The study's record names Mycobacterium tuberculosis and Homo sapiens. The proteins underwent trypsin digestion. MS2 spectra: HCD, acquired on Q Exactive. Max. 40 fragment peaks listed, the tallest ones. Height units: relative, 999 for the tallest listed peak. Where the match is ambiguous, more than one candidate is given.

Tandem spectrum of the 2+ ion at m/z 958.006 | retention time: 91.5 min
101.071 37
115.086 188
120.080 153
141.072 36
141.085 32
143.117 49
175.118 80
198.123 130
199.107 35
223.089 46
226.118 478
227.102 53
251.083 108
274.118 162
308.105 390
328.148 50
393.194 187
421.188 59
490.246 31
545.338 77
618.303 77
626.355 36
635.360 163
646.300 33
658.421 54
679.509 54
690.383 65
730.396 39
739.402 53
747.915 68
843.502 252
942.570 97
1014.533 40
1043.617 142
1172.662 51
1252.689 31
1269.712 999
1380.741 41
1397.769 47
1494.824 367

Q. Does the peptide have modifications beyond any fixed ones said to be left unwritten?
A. Modifications to report: none.

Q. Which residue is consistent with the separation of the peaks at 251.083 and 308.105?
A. The spacing of 57.022 matches glycine (G), whose residue mass is 57.021.

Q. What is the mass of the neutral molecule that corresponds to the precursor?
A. The neutral mass is 1913.997 Da, from (m/z − 1.00728) × 2.

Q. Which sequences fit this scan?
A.
  FCGLPQPETVGQLGTVLR (secure)

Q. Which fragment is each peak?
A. 101.071 [imm Q], 120.080 [imm F], 175.118 [y1], 198.123 [internal-PQ-CO], 199.107 [internal-PE-CO], 223.089 [a2], 226.118 [internal-PQ], 227.102 [internal-PE], 251.083 [b2], 308.105 [b3], 328.148 [internal-PET], 393.194 [a4], 421.188 [b4], 545.338 [y5], 618.303 [a6], 626.355 [y12-H2O 2+], 635.360 [y12 2+], 646.300 [b6], 658.421 [y6], 690.383 [y13-H2O 2+], 739.402 [y14-NH3 2+], 747.915 [y14 2+], 843.502 [y8], 942.570 [y9], 1043.617 [y10], 1172.662 [y11], 1252.689 [y12-NH3], 1269.712 [y12], 1380.741 [y13-NH3], 1397.769 [y13], 1494.824 [y14]

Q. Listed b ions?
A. b2, b3, b4 and b6.

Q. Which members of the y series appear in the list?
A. y1, y5, y6, y8, y9, y10, y11, y12, y13 and y14.

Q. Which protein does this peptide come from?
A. Myeloperoxidase (MPO, P05164, Homo sapiens), residues 605 to 622.